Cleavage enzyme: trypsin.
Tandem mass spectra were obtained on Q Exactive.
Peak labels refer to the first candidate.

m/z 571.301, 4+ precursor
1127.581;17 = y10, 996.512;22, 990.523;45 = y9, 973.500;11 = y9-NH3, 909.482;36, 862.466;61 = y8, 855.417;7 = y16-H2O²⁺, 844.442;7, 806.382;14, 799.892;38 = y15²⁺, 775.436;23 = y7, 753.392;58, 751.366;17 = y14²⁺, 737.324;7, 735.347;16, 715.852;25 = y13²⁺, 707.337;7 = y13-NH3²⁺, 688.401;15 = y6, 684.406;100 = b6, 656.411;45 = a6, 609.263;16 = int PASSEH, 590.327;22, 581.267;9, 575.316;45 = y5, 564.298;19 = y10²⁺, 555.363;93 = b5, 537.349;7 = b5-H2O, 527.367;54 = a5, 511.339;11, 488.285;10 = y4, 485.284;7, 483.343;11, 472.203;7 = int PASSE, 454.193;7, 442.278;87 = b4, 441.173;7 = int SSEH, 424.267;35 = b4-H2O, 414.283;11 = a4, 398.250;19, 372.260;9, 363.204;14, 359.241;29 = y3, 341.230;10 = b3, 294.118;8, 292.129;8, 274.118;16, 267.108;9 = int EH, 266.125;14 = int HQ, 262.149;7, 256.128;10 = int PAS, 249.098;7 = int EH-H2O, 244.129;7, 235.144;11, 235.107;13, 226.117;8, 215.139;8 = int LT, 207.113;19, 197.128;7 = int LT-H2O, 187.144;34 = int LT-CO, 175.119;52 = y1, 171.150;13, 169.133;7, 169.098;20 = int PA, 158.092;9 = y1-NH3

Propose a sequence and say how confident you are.
* RALTIEPASSEHQSSLSEAIR [0.99]

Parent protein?
Putative General secretion pathway protein D (NITMOv2_3369, A0A0K2GFN2), residues 105 to 125.